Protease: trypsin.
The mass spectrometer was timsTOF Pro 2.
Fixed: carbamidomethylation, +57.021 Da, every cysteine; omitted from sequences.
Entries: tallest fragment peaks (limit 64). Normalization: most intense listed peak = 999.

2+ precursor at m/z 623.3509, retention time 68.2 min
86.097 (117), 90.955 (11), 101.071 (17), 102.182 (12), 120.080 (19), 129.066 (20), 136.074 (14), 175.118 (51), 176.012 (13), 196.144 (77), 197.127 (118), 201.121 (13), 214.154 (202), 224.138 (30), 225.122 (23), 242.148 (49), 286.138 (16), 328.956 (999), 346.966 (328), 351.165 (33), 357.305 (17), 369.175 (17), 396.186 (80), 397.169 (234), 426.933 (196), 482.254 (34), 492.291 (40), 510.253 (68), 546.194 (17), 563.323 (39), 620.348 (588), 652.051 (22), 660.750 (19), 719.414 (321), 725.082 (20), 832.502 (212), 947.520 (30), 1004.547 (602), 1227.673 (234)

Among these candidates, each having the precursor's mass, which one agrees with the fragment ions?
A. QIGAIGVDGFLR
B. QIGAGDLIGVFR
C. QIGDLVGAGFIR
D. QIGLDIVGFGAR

Answer: C

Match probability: 99%
Peaks accounted for:
1004.547,y(10)
620.348,y(6)
719.414,y(7)
397.169,b(4)-NH3
832.502,y(8)
214.154,a(2)
86.097,L/I immonium
396.186,b(4)-H2O
510.253,b(5)-NH3
175.118,y(1)
242.148,b(2)
492.291,y(4)
563.323,y(5)
947.520,y(9)
224.138,b(2)-H2O
225.122,b(2)-NH3
129.066,int. GA
120.080,F immonium
101.071,a(1)
286.138,int. IGD